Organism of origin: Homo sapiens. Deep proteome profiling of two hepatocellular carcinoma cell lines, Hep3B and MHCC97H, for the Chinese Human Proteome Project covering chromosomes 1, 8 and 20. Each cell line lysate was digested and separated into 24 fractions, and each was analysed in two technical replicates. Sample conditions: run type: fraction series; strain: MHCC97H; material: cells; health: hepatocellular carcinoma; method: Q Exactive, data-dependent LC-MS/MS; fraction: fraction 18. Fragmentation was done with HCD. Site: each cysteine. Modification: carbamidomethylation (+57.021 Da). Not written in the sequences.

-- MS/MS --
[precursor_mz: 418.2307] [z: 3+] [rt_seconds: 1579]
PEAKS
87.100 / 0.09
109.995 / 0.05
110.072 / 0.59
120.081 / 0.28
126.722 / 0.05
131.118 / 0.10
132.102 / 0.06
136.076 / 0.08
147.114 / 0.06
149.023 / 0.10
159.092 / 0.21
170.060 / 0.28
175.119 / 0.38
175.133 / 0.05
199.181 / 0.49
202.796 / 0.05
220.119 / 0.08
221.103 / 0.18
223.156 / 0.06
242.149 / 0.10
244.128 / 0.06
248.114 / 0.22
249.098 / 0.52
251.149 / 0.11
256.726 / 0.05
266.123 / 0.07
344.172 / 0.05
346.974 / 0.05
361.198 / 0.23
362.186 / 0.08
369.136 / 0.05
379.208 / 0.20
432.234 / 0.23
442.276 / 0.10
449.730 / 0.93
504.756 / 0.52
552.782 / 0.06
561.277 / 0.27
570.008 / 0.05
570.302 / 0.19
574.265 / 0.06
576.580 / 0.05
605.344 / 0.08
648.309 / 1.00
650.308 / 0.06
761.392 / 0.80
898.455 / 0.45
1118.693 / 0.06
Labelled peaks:
175.119 y1
361.198 y2
432.234 y3
561.277 y4
648.309 y5
761.392 y6
898.455 y7
449.730 y7++
570.302 y9++
344.172 y2-NH3
504.756 y8-H2O++
199.181 a2
223.156 internal HL-CO
242.149 internal LQ
251.149 internal HL
266.123 internal QH
379.208 internal LQH
110.072 immonium H
159.092 immonium W
Possible peptides: {"ILQHLSEAWR": 0.99}
Modifications: none; Chemical formula: C57H89N17O15; Backbone bonds with an ion: 8 of 9; Protein: Pre-mRNA-processing-splicing factor 8 (PRPF8, Q6P2Q9); Location: 709-718; Order taken from the database: L2-Q3